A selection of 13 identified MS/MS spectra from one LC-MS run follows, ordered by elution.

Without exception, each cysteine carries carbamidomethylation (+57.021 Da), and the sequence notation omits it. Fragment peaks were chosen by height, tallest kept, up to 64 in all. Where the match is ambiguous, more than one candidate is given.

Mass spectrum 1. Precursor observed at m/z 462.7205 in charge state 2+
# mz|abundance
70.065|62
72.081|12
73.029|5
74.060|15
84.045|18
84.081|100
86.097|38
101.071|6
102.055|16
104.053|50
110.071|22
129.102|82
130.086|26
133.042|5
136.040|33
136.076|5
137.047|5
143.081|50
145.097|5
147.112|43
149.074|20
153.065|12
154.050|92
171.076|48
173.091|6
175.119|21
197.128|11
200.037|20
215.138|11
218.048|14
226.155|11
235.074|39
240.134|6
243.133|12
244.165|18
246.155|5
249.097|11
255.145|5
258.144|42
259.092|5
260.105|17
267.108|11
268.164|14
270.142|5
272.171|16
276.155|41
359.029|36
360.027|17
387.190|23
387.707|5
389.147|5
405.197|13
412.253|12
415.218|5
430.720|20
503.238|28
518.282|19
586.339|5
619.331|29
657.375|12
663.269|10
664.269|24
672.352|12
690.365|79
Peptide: SM[Oxidation]ATLEEK [99%]
Ion assignments: Imm-T 74.06; Imm-E-H2O 84.05; Imm-K-NH3 84.08; Imm-L/I 86.10; Imm-E 102.06; Imm-M 104.05; y1-H2O+ 129.10; y1-NH3+ 130.09; y1+ 147.11; b2-CH4SO+ 171.08; b2+ 235.07; y2-H2O+ 258.14; y2+ 276.16; y3-H2O+ 387.19; b4-H2O+ 389.15; y3+ 405.20; internal-ATLE 415.22; parent-CH4SO++ 430.72; y4+ 518.28; y5+ 619.33; y6-H2O+ 672.35; y6+ 690.37

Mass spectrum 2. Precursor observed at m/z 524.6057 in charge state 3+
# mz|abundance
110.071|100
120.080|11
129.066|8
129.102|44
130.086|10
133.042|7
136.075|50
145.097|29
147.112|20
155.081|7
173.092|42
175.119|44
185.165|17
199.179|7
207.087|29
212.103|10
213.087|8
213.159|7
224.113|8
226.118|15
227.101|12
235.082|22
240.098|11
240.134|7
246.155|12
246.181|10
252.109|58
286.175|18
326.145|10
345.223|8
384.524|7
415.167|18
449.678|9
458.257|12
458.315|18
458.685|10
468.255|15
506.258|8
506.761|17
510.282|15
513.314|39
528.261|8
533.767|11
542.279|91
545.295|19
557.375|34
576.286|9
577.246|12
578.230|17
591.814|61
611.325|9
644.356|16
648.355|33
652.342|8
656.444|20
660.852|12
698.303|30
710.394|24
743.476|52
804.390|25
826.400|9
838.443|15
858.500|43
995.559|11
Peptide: HNPNNHDSVVLVAR [99%]
Ion assignments: Imm-H 110.07; y1+ 175.12; a2+ 224.11; b2-NH3+ 235.08; y2+ 246.16; b2+ 252.11; internal-SVV 286.18; internal-NPN 326.15; y3+ 345.22; b7++ 415.17; b8-H2O++ 449.68; b8++ 458.69; y5+ 557.38; b5+ 577.25; internal-PNNHD 578.23; y12-NH3++ 652.34; y6+ 656.44; y12++ 660.85; y7+ 743.48; y8+ 858.50; y9+ 995.56

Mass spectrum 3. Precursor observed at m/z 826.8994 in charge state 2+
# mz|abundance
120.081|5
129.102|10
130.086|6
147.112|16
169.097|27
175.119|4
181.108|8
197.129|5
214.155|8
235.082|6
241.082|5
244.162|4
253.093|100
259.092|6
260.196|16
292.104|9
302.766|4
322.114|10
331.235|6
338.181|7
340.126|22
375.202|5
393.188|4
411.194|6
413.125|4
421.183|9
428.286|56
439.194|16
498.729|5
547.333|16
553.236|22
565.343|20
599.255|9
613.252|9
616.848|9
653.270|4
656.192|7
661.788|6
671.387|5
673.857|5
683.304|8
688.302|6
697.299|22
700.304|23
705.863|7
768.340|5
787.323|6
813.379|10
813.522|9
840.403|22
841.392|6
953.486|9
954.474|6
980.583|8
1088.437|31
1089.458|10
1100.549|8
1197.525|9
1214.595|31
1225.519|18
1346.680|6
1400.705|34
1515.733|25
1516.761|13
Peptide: HDSVNFICDHPAIK [99%]
Ion assignments: Imm-F 120.08; y1-H2O+ 129.10; y1-NH3+ 130.09; y1+ 147.11; internal-PA 169.10; b2-H2O+ 235.08; b2+ 253.09; y2+ 260.20; b3-H2O+ 322.11; y3+ 331.24; b3+ 340.13; internal-NFI 375.20; internal-CDH 413.13; b4-H2O+ 421.18; y4+ 428.29; b4+ 439.19; b5+ 553.24; y5+ 565.34; b10++ 613.25; b11-NH3++ 653.27; b11++ 661.79; b12-H2O++ 688.30; b12++ 697.30; b6+ 700.30; b7+ 813.38; y7+ 840.40; y8+ 953.49; b9+ 1088.44; y9+ 1100.55; y10+ 1214.60; b10+ 1225.52; y12+ 1400.71; y13+ 1515.73

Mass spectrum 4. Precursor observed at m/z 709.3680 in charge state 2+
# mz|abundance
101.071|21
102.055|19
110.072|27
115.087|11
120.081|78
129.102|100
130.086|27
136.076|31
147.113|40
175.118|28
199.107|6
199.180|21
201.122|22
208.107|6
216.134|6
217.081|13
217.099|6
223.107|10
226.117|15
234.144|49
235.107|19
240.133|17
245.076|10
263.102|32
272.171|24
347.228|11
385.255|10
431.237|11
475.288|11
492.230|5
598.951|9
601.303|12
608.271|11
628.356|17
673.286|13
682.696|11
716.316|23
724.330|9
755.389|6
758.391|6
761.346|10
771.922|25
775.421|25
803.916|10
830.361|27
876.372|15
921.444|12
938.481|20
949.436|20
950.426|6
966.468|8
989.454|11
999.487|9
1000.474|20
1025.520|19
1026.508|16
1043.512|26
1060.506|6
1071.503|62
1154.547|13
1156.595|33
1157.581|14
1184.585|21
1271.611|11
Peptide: TDRIDDNLGAISK [99%]
Ion assignments: y1-H2O+ 129.10; y1-NH3+ 130.09; y1+ 147.11; y2-H2O+ 216.13; b2+ 217.08; y2+ 234.14; y3+ 347.23; y5+ 475.29; b6+ 716.32; b7+ 830.36; b9+ 1000.47; a10+ 1043.51; b10+ 1071.50; a11+ 1156.60; b11+ 1184.59; b12+ 1271.61

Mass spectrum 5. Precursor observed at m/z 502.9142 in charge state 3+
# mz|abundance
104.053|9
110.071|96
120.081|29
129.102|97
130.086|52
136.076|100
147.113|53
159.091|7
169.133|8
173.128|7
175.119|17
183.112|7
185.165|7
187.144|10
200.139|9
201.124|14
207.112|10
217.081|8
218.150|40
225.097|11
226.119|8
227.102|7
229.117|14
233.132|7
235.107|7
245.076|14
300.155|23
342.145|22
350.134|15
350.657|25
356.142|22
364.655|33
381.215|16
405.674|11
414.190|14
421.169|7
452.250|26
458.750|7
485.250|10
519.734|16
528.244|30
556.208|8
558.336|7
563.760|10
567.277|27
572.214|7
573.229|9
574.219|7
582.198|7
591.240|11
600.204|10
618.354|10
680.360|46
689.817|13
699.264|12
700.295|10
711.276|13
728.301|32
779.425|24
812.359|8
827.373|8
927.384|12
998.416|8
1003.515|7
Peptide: KDEMSHVIDAYAK [99%]
Ion assignments: Imm-M 104.05; Imm-H 110.07; y1-H2O+ 129.10; y1-NH3+ 130.09; Imm-Y 136.08; y1+ 147.11; y2-H2O+ 200.14; y2-NH3+ 201.12; internal-AY-CO 207.11; internal-DE-CO 217.08; y2+ 218.15; internal-SH 225.10; b2-H2O+ 226.12; b2-NH3+ 227.10; internal-ID 229.12; internal-AY 235.11; internal-DE 245.08; internal-IDA 300.16; internal-DAY 350.13; b3-NH3+ 356.14; b6++ 364.66; y3+ 381.22; b7-NH3++ 405.67; b7++ 414.19; internal-DAYA 421.17; y4+ 452.25; y8++ 458.75; b9-NH3++ 519.73; b9++ 528.24; b10++ 563.76; y5+ 567.28; b5-H2O+ 573.23; b5-NH3+ 574.22; b5+ 591.24; y6+ 680.36; y12++ 689.82; b6-NH3+ 711.28; b6+ 728.30; y7+ 779.43; b7+ 827.37; y9+ 1003.52

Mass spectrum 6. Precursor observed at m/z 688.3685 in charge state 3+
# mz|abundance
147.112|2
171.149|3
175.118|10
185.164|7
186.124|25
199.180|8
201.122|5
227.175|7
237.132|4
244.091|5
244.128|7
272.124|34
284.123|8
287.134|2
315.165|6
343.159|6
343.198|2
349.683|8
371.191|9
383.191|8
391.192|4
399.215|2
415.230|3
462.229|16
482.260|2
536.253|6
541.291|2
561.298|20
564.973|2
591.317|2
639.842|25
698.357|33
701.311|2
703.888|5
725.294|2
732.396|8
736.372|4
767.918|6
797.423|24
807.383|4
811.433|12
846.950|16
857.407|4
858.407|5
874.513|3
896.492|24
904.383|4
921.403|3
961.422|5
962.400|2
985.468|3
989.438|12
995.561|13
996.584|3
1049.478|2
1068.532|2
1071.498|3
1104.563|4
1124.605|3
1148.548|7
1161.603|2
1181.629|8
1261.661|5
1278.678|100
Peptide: GDVVASAGKPGEVVVHVASER [99%]
Ion assignments: y1+ 175.12; internal-GK 186.12; internal-VH 237.13; a3+ 244.13; b3+ 272.12; internal-PGE 284.12; y2-NH3+ 287.13; a4+ 343.20; y6++ 349.68; b4+ 371.19; internal-PGEV 383.19; y3+ 391.19; y7++ 399.22; y4+ 462.23; internal-PGEVV 482.26; y5+ 561.30; y11++ 591.32; y12++ 639.84; y6+ 698.36; y13++ 703.89; y14++ 732.40; y15++ 767.92; y7+ 797.42; y16++ 811.43; y17++ 846.95; y8+ 896.49; y9+ 995.56; b12+ 1068.53; y10+ 1124.61; y11+ 1181.63; y12-NH3+ 1261.66; y12+ 1278.68

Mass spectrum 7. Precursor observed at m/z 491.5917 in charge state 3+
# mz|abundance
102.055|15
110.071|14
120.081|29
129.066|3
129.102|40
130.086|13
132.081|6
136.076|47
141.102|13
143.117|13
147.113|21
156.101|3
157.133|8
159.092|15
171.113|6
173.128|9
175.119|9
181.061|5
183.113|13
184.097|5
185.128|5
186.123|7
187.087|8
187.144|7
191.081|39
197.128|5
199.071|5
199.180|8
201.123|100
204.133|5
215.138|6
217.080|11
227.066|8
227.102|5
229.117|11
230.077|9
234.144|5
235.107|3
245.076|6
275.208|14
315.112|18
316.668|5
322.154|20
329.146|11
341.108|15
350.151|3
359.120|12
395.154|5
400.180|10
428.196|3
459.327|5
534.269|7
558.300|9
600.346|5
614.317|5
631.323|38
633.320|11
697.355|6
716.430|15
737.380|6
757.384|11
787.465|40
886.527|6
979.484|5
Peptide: DLEDNVAEQAIKK [99%]
Ion assignments: Imm-E 102.06; y1-H2O+ 129.10; y1-NH3+ 130.09; y1+ 147.11; a2+ 201.12; b2+ 229.12; y2+ 275.21; internal-DNV 329.15; internal-EDN-H2O 341.11; internal-EDN 359.12; internal-DNVA 400.18; y4+ 459.33; y10++ 558.30; y11-NH3++ 614.32; y6+ 716.43; y7+ 787.47; y8+ 886.53

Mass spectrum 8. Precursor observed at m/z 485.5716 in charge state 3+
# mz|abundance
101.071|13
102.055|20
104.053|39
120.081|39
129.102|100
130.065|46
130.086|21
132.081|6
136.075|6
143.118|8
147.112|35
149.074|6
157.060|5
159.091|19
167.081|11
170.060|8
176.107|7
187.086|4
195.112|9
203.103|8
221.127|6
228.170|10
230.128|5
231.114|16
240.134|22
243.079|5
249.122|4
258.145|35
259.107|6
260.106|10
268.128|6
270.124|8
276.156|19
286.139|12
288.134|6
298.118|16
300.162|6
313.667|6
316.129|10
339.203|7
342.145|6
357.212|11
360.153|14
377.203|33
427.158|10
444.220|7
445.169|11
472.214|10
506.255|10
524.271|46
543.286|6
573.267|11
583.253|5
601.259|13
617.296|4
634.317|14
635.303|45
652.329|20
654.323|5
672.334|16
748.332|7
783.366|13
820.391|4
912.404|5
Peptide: VKEWEMQFTEK [99%]
Ion assignments: Imm-Q 101.07; Imm-E 102.06; Imm-M 104.05; Imm-F 120.08; y1-H2O+ 129.10; y1-NH3+ 130.09; y1+ 147.11; Imm-W 159.09; internal-FT-CO 221.13; b2+ 228.17; internal-FT-H2O 231.11; internal-FT 249.12; y2-H2O+ 258.15; internal-MQ 260.11; y2+ 276.16; internal-EW-CO 288.13; internal-EW-H2O 298.12; internal-EW 316.13; b3-H2O+ 339.20; b3+ 357.21; y3+ 377.20; internal-EWE-H2O 427.16; internal-KEW 444.22; internal-EWE 445.17; y4-H2O+ 506.26; y4+ 524.27; b4+ 543.29; internal-KEWE 573.27; y5-H2O+ 634.32; y5-NH3+ 635.30; y5+ 652.33; b5-H2O+ 654.32; b5+ 672.33; y6+ 783.37; y7+ 912.40

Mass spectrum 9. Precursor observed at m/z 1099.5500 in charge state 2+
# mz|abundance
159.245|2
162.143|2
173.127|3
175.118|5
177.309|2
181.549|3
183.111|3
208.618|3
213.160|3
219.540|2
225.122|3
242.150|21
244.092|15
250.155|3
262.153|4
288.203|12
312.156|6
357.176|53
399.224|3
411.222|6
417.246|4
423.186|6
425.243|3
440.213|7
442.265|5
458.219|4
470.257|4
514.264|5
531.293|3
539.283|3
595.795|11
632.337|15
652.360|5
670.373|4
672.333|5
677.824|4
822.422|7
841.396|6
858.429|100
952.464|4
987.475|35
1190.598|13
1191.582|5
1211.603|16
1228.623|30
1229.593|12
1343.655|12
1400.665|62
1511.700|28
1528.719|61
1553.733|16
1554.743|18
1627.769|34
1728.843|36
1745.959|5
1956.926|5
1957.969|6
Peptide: LQDITVQGDQIEPETNEIR [99%]
Ion assignments: y1+ 175.12; b2-NH3+ 225.12; b2+ 242.15; internal-QD 244.09; y2+ 288.20; b3+ 357.18; y3+ 417.25; a4+ 442.27; b4+ 470.26; y4-NH3+ 514.26; y4+ 531.29; y5+ 632.34; b6-H2O+ 652.36; b6+ 670.37; y11++ 672.33; y7-NH3+ 841.40; y7+ 858.43; b9-H2O+ 952.46; y8+ 987.48; b11+ 1211.60; y10+ 1228.62; y11+ 1343.66; y12+ 1400.67; y13-NH3+ 1511.70; y13+ 1528.72; y14+ 1627.77; y15+ 1728.84; y17+ 1956.93

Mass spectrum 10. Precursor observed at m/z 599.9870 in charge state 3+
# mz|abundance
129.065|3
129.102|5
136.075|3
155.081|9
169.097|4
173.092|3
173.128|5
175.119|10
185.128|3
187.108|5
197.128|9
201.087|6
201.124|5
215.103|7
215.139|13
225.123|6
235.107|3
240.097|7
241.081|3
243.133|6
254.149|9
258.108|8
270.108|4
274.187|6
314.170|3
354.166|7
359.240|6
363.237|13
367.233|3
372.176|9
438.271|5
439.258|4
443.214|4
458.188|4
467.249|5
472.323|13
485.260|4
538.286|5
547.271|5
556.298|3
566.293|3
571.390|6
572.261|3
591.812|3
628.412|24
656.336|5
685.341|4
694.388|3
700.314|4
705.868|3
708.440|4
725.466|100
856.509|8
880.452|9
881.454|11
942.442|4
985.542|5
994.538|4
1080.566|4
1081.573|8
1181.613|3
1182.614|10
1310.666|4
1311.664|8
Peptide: EIEIAEQEMPGVIALR [99%]
Ion assignments: internal-PG 155.08; internal-AE-CO 173.09; y1+ 175.12; internal-IA 185.13; internal-AE 201.09; a2+ 215.14; b2-H2O+ 225.12; internal-EQ-H2O 240.10; b2+ 243.13; internal-PGV 254.15; internal-EQ 258.11; internal-EIA 314.17; b3-H2O+ 354.17; y3+ 359.24; y7++ 363.24; internal-PGVI 367.23; b3+ 372.18; internal-PGVIA 438.27; internal-EIAE 443.21; internal-AEQE 458.19; b4-H2O+ 467.25; y4+ 472.32; b4+ 485.26; b5-H2O+ 538.29; b5+ 556.30; y5+ 571.39; y6+ 628.41; b6+ 685.34; y7-NH3+ 708.44; y7+ 725.47; y8+ 856.51; b8+ 942.44; y9+ 985.54
Probably mixed in: VDATVETSLGEKYEVR [z=3] - b2+ 215.10; y2+ 274.19; y4+ 566.29; y5+ 694.39; y7+ 880.45; y9+ 1080.57; y10+ 1181.61; y11+ 1310.67

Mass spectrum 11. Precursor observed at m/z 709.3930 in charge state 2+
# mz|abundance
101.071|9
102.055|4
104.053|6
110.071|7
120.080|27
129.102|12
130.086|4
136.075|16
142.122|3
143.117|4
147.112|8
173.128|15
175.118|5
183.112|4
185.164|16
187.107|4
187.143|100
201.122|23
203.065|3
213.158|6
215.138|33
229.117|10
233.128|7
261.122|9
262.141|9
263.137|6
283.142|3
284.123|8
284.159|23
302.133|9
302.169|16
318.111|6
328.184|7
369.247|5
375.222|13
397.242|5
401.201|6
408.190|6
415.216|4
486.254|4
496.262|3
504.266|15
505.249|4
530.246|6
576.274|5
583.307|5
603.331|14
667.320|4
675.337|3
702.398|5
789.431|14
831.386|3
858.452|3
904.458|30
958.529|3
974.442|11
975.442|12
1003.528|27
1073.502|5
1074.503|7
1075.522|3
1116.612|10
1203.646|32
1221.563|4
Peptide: TLSLVDSVVELDK [99%]
Ion assignments: Imm-E 102.06; y1-H2O+ 129.10; y1-NH3+ 130.09; y1+ 147.11; internal-LS-CO 173.13; internal-LS-H2O 183.11; internal-SV 187.11; a2+ 187.14; internal-LS 201.12; internal-DS 203.07; b2+ 215.14; internal-VE 229.12; y2+ 262.14; internal-VDS-H2O 284.12; b3-H2O+ 284.16; internal-VDS 302.13; b3+ 302.17; y3+ 375.22; b4-H2O+ 397.24; internal-VDSV 401.20; internal-SLVD 415.22; y4-H2O+ 486.25; y4+ 504.27; y5+ 603.33; y6+ 702.40; y7+ 789.43; y8+ 904.46; y9+ 1003.53; y10+ 1116.61; y11+ 1203.65
Probably mixed in: VLDAMLPYFVGSYGNPHSR [z=3] - y1+ 175.12; b2+ 213.16; b3+ 328.18; y4+ 496.26; y6+ 667.32; y9+ 974.44; y10+ 1073.50

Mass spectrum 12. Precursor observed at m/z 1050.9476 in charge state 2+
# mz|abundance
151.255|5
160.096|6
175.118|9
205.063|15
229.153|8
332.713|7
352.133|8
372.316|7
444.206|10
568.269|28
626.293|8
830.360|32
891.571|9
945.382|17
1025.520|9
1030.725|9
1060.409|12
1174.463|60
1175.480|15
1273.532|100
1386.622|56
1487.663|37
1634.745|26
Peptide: GM[Oxidation]FDFTIVNDDFDETYR [99%]
Ion assignments: y1+ 175.12; b2+ 205.06; b3+ 352.13; y4+ 568.27; y6+ 830.36; y7+ 945.38; y8+ 1060.41; y9+ 1174.46; y10+ 1273.53; y11+ 1386.62; y12+ 1487.66; y13+ 1634.75

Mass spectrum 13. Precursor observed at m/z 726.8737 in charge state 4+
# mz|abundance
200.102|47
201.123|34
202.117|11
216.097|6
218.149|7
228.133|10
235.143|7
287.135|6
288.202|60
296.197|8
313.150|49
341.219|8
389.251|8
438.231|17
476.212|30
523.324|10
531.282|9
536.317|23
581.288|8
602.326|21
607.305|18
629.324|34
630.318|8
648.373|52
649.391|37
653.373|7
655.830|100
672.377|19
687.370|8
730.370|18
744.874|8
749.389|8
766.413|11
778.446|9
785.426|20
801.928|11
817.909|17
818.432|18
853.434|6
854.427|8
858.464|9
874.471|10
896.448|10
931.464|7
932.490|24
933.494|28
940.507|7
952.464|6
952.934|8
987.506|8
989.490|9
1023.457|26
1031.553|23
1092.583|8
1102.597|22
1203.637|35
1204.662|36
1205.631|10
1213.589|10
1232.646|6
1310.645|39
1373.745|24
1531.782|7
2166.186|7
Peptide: ISLLNLLAYYNSNDPPEEKTPEDLR [90%]
Ion assignments: b2+ 201.12; y3++ 202.12; y2+ 288.20; b3-H2O+ 296.20; internal-LLN 341.22; b5-H2O+ 523.32; internal-PPEEK 581.29; y10++ 607.31; y5+ 629.32; y11++ 655.83; y6+ 730.37; y7+ 858.46; y8+ 987.51; y10+ 1213.59; y11+ 1310.65

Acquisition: Species: Mytilus edulis. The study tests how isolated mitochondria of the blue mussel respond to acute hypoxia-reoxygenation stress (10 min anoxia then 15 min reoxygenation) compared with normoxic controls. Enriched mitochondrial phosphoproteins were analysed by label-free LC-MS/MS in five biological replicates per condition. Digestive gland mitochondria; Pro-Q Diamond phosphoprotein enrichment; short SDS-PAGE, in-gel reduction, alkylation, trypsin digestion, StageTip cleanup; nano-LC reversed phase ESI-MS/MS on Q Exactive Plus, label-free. The sample: material: digestive gland mitochondria; extract: phosphoprotein enrichment; treatment: hypoxia-reoxygenation (10 min anoxia, 15 min reoxygenation). The protease here was trypsin.